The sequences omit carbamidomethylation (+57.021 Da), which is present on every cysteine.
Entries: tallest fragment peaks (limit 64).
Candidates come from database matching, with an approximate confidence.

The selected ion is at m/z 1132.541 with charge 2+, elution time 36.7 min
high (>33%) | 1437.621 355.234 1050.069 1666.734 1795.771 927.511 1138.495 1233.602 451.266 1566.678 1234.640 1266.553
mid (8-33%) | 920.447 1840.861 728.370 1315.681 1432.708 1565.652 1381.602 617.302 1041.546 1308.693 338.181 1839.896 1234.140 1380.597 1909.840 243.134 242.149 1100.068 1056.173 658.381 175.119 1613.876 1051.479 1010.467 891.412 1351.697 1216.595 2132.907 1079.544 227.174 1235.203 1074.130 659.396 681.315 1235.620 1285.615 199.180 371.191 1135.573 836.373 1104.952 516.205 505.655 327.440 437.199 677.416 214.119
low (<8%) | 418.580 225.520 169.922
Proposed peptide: LLQLETQGNQSCYNYLYR as its M+1 isotope
Estimated confidence: probable, 90%
Elemental formula: C99H151N27O32S; Bonds covered: 12 of 17
Explained peaks:
y11	1437.621
b3	355.234
y13	1666.734
y14	1795.771
y8	1138.495
y3	451.266
y9	1266.553
y5	728.370
y10 13C	1381.602
y2	338.181
y10	1380.597
internal LE	243.134
internal LQ	242.149
y1	175.119
b2	227.174
a2	199.180
internal QLE	371.191

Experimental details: Source species: Homo sapiens. Experimental condition: run type: fraction series; strain: MHCC97H; material: cells; health: hepatocellular carcinoma; method: Q Exactive, data-dependent LC-MS/MS; fraction: fraction 11. The data were collected using HCD fragmentation.